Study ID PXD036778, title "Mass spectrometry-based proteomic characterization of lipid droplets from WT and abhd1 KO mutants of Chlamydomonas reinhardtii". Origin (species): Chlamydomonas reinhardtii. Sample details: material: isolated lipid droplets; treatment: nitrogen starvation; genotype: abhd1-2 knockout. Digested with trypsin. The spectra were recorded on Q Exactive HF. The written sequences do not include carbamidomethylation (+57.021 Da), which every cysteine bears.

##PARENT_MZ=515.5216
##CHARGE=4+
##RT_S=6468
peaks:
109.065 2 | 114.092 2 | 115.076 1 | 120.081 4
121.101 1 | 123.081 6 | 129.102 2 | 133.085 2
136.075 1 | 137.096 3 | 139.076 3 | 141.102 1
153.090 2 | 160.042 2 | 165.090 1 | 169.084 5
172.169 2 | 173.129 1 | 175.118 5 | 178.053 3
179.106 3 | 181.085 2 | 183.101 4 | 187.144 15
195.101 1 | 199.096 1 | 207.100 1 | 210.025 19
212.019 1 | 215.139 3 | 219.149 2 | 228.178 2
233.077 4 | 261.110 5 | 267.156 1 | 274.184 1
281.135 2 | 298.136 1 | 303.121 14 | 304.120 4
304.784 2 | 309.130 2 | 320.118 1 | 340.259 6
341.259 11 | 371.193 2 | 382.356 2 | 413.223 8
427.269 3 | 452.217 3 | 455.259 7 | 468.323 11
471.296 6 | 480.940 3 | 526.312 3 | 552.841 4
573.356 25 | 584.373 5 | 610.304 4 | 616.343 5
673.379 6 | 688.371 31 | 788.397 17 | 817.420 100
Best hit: KLGTALEQPAFDDFLTHR
Confidence in the match: 0.90
Alternatives: nothing close
Mods: none | Molecular formula: C93H143N25O28 | Mass error: +1.9 ppm | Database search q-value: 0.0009 | Protein: Glycosyltransferase subfamily 4-like N-terminal domain-containing protein (CHLRE_12g516550v5, A0A2K3D3T2) | Position in protein: 120-137 | Taxon: Chlamydomonas reinhardtii | Stretches of unproven order: K1-A5, E7-F11, T16-H17
Fragment matches:
mz,ion
788.40,y6
413.22,y3
673.38,y5
471.30,b5
584.37,b6
175.12,y1
120.08,imm(F)
526.31,y4
452.22,y7²⁺
141.10,b3-H2O²⁺